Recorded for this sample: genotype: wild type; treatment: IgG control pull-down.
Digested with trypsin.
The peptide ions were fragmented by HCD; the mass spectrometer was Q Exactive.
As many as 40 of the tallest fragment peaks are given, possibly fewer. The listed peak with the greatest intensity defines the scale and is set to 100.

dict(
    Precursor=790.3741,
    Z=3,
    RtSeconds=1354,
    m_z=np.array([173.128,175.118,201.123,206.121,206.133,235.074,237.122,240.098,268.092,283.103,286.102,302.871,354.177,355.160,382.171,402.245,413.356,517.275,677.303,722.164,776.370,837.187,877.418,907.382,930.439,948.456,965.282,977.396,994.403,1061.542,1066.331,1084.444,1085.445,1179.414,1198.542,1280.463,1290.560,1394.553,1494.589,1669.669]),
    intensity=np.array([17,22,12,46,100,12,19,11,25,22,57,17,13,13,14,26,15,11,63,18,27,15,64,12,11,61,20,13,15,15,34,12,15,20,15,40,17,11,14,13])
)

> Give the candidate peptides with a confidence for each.
- KYQNEEDSLGGSLATVC[+57.0215]DINR - 0.99

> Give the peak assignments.
175.118 is y1, 402.245 is y3, 517.275 is y4, 677.303 is y5, 776.370 is y6, 877.418 is y7, 907.382 is b7, 930.439 is y8-H2O, 948.456 is y8, 994.403 is b8, 1061.542 is y9, 1290.560 is b12-H2O

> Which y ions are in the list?
y1, y3, y4, y5, y6, y7, y8 and y9.

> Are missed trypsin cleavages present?
1 missed: after K1.

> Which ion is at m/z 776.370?
Assignment for m/z 776.370: y6, i.e. the last 6 residues (VCDINR), charge 1+.

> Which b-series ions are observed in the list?
b7 and b8.